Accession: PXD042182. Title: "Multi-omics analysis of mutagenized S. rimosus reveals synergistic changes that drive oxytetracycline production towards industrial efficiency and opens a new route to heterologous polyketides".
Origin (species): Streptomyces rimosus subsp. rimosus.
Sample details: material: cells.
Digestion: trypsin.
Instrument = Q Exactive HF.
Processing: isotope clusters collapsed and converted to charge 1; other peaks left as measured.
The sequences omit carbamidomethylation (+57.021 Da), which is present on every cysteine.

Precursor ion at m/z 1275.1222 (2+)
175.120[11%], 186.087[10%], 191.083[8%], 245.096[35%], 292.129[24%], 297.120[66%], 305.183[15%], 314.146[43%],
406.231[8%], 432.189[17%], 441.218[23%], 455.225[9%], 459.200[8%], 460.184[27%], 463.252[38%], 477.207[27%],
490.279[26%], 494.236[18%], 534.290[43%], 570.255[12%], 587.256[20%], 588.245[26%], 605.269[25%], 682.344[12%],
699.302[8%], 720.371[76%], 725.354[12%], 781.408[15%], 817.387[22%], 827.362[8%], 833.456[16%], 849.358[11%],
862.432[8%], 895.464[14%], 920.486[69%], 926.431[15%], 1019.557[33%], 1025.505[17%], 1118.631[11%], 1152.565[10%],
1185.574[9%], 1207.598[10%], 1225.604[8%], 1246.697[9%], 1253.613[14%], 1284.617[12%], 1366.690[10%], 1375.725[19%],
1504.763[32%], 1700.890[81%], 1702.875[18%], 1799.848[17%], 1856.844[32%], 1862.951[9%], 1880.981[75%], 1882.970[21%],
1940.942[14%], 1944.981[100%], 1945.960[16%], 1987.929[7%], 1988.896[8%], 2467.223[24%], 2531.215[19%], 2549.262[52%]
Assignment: QGQYQPM[+15.9949]PVEEQVVSIWAGTTGK [very high]
PTMs: oxidation on M7
Calculated monoisotopic mass: 2548.2268 Da
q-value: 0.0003
Protein match: ATP synthase subunit alpha (atpA, A0ABY3Z0A8)
Observed mass: 2548.230 Da
Peak identities: b_2 at 186.087; int PM[+15.9949] at 245.096; int QY at 292.129; b_3-NH3 at 297.120; y_3 at 305.183; b_3 at 314.146; y_4 at 406.231; int PM[+15.9949]PV at 441.218; b_4-H2O at 459.200; b_4-NH3 at 460.184; y_5 at 463.252; b_4 at 477.207; y_6 at 534.290; b_5-H2O at 587.256; b_5-NH3 at 588.245; b_5 at 605.269; int PVEEQV at 682.344; int PM[+15.9949]PVEE at 699.302; y_7 at 720.371; y_8 at 833.456; b_7 at 849.358; y_9 at 920.486; y_10 at 1019.557; y_11 at 1118.631; y_13 at 1375.725; y_14 at 1504.763; y_16 at 1700.890; y_18-CH4SO at 1880.981; y_18 at 1944.981